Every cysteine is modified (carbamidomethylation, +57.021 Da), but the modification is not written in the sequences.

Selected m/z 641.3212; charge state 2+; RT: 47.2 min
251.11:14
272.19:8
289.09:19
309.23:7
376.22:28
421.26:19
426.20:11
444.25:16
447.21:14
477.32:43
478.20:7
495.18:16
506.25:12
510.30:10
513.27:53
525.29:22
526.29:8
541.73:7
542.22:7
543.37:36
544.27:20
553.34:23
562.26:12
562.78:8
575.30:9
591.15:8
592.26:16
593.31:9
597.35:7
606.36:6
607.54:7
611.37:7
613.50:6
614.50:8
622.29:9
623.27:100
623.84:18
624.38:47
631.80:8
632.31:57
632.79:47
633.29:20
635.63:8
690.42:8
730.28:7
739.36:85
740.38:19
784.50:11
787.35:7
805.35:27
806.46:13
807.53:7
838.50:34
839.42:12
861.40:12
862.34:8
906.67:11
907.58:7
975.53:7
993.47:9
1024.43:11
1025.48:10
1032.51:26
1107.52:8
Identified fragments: 272.19: y2-17 | 289.09: y2 | 376.22: y3 | 426.20: b5-18 | 444.25: b5 | 477.32: y4 | 478.20: y4+i | 525.29: b6-18 | 543.37: b6 | 562.26: y10^2 | 622.29: y5-18 | 623.27: y5-17 | 632.31: parent-18^2 | 739.36: y6 | 740.38: y6+i | 787.35: b8-18 | 805.35: b8 | 806.46: b8+i | 838.50: y7 | 839.42: y7+i | 975.53: b10-18 | 993.47: b10 | 1024.43: y9 | 1107.52: b11
Hits: {"ASVGEVVYTSNR": 0.99}
PTMs: none | Chemical formula: C54H88N16O20 | Calculated monoisotopic mass: 1280.6361 Da | Explained intensity: 52% | Protein: CSD domain-containing protein (AB1Y20_017748, A0AB34JN04) | Position in protein: 587-598 | Organism: Prymnesium parvum | Measured neutral mass: 1280.628 Da

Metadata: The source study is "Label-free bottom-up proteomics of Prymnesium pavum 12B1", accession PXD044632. Sample organism: Prymnesium parvum. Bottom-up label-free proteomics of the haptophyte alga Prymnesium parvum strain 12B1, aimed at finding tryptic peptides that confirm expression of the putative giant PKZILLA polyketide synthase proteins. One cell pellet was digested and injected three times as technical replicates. Sample conditions: strain: 12B1; material: lyophilized cell pellet; extract: tryptic peptides (urea/SDS lysate). Proteolysis: trypsin. Instrument and fragmentation method: Orbitrap Fusion, CID. MS2 resolution: low (0.5 m/z tolerance).